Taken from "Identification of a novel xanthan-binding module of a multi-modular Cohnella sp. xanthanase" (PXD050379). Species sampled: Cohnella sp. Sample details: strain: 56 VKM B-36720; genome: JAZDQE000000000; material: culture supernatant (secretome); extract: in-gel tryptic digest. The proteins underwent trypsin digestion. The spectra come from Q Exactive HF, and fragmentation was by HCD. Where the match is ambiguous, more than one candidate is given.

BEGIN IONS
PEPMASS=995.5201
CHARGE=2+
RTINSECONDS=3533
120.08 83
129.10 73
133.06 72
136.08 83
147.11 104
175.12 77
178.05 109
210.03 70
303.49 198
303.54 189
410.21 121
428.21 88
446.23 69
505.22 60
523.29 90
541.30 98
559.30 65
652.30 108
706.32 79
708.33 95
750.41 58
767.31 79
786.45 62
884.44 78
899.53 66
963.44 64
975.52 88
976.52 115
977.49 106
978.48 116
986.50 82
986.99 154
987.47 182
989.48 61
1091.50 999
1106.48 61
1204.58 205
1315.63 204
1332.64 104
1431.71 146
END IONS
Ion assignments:
120.08 → imm. F
129.10 → y1-H2O
147.11 → y1
428.21 → b5-H2O
446.23 → b5
505.22 → y5
541.30 → b6-H2O
559.30 → b6
652.30 → y6
767.31 → y7
786.45 → b8
899.53 → b9
986.50 → p-H2O²⁺
986.99 → p-NH3²⁺
1091.50 → y11
1204.58 → y12
1315.63 → y13-NH3
1332.64 → y13
1431.71 → y14
Candidate peptides:
- STGLSIVQLPAGVDFGDGEK 90%
Monoisotopic mass: 1989.0055 Da | Precursor mass error: +10.1 ppm | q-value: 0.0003 | Protein match: Mannitol-specific phosphotransferase enzyme IIA component (KB449_28425, A0ABT6TPX8)